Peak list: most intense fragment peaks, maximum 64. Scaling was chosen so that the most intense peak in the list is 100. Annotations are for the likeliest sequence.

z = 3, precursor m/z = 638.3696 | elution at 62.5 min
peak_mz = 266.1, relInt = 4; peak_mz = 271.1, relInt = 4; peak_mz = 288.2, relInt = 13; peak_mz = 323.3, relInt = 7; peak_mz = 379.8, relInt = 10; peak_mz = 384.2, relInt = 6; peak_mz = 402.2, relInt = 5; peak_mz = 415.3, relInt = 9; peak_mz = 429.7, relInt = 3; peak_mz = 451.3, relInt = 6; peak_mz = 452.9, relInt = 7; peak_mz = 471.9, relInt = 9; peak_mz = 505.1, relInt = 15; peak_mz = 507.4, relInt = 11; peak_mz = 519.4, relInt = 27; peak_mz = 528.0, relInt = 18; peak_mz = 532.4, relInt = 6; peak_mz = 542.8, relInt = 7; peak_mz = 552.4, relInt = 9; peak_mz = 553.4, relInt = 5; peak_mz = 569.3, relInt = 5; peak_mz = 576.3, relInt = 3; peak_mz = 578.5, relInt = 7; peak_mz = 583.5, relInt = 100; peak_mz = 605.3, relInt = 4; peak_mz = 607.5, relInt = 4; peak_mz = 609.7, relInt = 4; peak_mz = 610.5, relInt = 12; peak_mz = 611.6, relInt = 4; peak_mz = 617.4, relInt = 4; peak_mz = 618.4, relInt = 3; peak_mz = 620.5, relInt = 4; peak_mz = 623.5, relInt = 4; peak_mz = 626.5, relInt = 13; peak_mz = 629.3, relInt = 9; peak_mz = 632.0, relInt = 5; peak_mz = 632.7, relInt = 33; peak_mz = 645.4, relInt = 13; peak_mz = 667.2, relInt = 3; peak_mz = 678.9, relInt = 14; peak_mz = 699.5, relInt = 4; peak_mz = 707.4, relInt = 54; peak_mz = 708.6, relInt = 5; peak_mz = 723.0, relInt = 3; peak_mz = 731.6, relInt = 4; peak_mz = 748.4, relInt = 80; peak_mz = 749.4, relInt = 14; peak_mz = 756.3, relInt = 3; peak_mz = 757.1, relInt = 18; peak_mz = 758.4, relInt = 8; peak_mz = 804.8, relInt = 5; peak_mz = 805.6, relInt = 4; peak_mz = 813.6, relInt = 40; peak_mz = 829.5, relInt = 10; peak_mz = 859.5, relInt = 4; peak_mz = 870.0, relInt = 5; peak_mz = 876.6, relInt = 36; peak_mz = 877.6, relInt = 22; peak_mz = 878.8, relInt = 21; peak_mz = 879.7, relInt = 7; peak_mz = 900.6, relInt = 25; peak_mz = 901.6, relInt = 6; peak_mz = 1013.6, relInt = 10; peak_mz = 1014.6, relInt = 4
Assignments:
y2 288.2
y6 748.4
y7 876.6
y8 1013.6
y8++ 507.4
y9++ 542.8
y10++ 578.5
b2 532.4
b3 645.4
b4 758.4
b5 829.5
b5++ 415.3
b6 900.6
b7++ 519.4
b8++ 583.5
b9++ 632.0
b12++ 813.6
b13++ 870.0
y7-NH3 859.5
a3 617.4
precursor-H2O+++ 632.7
y6 13C 749.4
y7 13C 877.6
b6 13C 901.6
y8 13C 1014.6
First choice: [+304.2071]-QVLIAAHQPAYELR - almost certain
Chemical formula: C81[13C]7H142N22[15N]2O23
Backbone bonds with an ion: 10 of 13
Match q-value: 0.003
From protein: Acetyl-CoA carboxylase, isoform A (Acc, A1Z784)
Taxon: Drosophila melanogaster
Neutral mass: 1912.087 Da

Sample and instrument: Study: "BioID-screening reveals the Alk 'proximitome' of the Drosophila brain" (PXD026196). The sample is from Drosophila melanogaster. Sample conditions: material: larval brain; extract: streptavidin pull-down of biotinylated proteins. The digestion used trypsin. The fragmentation method was CID, and the measurements were made on Orbitrap Fusion Lumos. Fragment tolerance: 0.5 m/z.